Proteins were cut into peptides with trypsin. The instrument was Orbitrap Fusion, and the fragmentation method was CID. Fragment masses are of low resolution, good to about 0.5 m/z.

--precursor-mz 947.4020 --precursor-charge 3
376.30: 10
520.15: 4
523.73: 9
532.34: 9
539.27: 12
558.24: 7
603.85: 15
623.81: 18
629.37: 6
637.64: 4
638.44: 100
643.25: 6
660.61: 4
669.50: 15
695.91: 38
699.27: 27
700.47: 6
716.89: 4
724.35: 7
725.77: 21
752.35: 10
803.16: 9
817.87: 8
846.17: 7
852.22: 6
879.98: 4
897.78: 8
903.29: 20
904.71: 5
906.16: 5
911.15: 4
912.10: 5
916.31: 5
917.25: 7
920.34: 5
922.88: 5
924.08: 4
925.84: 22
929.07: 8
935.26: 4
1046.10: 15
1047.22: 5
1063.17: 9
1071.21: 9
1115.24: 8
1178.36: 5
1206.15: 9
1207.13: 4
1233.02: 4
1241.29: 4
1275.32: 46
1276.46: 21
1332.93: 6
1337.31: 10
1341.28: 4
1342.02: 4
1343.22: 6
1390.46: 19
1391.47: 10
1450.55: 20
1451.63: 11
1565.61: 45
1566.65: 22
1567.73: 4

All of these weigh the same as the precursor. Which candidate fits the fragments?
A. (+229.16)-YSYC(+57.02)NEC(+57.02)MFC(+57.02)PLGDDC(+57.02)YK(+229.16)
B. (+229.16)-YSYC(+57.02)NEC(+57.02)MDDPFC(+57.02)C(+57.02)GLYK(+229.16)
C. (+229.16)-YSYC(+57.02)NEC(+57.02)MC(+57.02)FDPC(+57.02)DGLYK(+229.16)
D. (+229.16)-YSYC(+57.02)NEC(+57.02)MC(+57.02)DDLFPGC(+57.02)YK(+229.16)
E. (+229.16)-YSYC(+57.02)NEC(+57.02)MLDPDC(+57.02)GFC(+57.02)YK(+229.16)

Candidate E, (+229.16)-YSYC(+57.02)NEC(+57.02)MLDPDC(+57.02)GFC(+57.02)YK(+229.16). Matches (b and y ions) = 13 for A, 13 for B, 12 for C, 13 for D and 23 for E.

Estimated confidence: 99%
Identified fragments: 638.44 is y(8)++; 1275.32 is y(8); 1565.61 is b(10); 695.91 is y(9)++; 699.27 is y(3); 1566.65 is b(10) 13C; 1276.46 is y(8) 13C; 725.77 is b(9)++; 903.29 is y(5); 1450.55 is b(9); 1390.46 is y(9); 603.85 is b(7)++; 539.27 is y(2); 1451.63 is b(9) 13C; 376.30 is y(1); 1391.47 is y(9) 13C; 752.35 is y(10)++; 1337.31 is b(8); 1206.15 is b(7); 532.34 is y(6)++; 1071.21 is b(15)++; 1063.17 is y(6); 803.16 is b(4); 897.78 is y(12)++; 817.87 is y(11)++; 846.17 is y(4); 917.25 is b(5); 643.25 is b(3); 700.47 is y(3) 13C; 1178.36 is y(7); 1207.13 is b(7) 13C; 1233.02 is b(17)++; 716.89 is b(9)-H2O++